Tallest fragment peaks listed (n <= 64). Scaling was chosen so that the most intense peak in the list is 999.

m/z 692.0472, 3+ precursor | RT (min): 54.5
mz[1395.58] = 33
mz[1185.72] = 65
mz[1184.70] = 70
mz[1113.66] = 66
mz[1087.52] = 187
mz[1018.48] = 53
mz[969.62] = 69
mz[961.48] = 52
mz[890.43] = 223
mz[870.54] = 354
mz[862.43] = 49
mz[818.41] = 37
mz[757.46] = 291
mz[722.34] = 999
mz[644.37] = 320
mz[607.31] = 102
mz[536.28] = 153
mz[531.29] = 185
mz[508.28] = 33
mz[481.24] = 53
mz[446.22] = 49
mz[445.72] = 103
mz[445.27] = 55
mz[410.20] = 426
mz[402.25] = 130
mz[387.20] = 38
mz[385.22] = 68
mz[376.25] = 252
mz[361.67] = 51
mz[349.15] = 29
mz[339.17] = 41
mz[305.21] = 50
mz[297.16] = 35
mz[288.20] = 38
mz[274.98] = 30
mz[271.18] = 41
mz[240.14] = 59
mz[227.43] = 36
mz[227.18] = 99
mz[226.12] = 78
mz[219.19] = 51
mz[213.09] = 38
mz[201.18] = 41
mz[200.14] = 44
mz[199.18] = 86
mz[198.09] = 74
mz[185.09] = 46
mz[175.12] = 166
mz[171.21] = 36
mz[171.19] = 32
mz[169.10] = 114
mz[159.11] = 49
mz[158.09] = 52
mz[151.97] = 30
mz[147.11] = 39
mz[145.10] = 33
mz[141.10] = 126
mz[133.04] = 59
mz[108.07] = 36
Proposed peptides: {"[iTRAQ8plex]-AC[Carbamidomethyl]ADPAAGSVILLENLR": "99%"}
Elemental formula: C82[13C]7H152N25[15N]O28S; Precursor mass error: +0.1 ppm; Explained intensity: 71%; Protein: Phosphoglycerate kinase (PGK1, A0A452E122); Protein positions: 114-130; Species: Capra hircus; Precursor neutral mass: 2073.120 Da; Residues whose order the peaks leave open: P5-A6, S9-V10
Fragment annotation: 133.04: imm. C(cam), 141.10: int(PA-CO), 158.09: y(1)-NH3, 169.10: int(PA), 175.12: y(1), 199.18: int(IL-CO), 227.18: int(IL), 240.14: int(PAA), 271.18: y(2)-NH3, 288.20: y(2), 297.16: int(PAAG), 376.25: b(1), 385.22: y(3)-NH3, 402.25: y(3), 508.28: a(2), 531.29: y(4), 536.28: b(2), 607.31: b(3), 644.37: y(5), 722.34: b(4), 757.46: y(6), 870.54: y(7), 890.43: b(6), 961.48: b(7), 1018.48: b(8), 1087.52: b(9)-H2O, 1113.66: y(10), 1184.70: y(11)

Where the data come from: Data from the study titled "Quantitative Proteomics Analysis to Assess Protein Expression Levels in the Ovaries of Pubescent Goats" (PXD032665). Organism: Capra hircus. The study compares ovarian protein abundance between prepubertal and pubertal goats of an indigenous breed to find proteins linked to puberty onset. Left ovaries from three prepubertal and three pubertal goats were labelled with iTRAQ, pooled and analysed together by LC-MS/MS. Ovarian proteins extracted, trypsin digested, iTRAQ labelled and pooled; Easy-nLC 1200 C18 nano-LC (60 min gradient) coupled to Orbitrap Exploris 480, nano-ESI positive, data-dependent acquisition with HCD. Recorded for this sample: strain: Anhui white goat; material: ovary; itraq mix: prepubertal and pubertal ovaries. The proteins had been digested by trypsin.